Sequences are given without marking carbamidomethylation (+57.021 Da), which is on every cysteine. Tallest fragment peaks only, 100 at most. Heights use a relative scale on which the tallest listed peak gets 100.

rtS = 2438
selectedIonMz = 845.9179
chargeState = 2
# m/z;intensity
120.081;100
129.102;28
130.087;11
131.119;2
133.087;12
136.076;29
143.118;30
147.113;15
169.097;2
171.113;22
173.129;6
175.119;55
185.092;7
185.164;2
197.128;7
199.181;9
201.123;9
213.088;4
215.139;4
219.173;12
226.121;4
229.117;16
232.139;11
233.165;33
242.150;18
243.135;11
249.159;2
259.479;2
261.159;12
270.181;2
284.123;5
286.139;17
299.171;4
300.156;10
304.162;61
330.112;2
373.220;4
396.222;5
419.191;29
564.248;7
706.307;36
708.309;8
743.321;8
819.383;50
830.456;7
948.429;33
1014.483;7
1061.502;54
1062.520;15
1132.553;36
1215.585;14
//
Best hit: GLLQM[Oxidation]ALEIATDDER 99%
PTMs: oxidation on M5; Formula: C70H119N19O27S; Theoretical neutral mass: 1689.8244 Da; Mass error: -1.8 ppm; Matched intensity: 51%; Bond coverage: 9 of 14; Organism: Leishmania mexicana; Residues whose order the peaks leave open: G1-L2, L3-M5, A10-D12
Peak identities: 175.12 [y1] | 304.16 [y2] | 419.19 [y3] | 706.31 [y6] | 819.38 [y7] | 948.43 [y8] | 1061.50 [y9] | 1132.55 [y10] | 171.11 [b2] | 1215.59 [y11-CH4SO] | 143.12 [a2] | 215.14 [LE-CO internal] | 242.15 [LQ internal] | 243.14 [LE internal]

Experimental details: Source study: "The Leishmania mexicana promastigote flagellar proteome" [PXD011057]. Origin (species): Leishmania mexicana MHOM/GT/2001/U1103. The study defines the protein composition of the Leishmania mexicana promastigote flagellum. Promastigotes were deflagellated by calcium shock and mechanical shearing; isolated flagella and deflagellated cell bodies were each split into detergent-soluble and detergent-insoluble fractions, and the four fractions were compared by label-free spectral index quantitation (SINQ) to find proteins enriched in each. Experimental condition: run type: fraction series; time: promastigote stage; material: deflagellated cell bodies; extract: detergent-soluble (1% octylglucoside supernatant); fraction: gel slice 3. The protease here was trypsin. Data acquired on Q Exactive.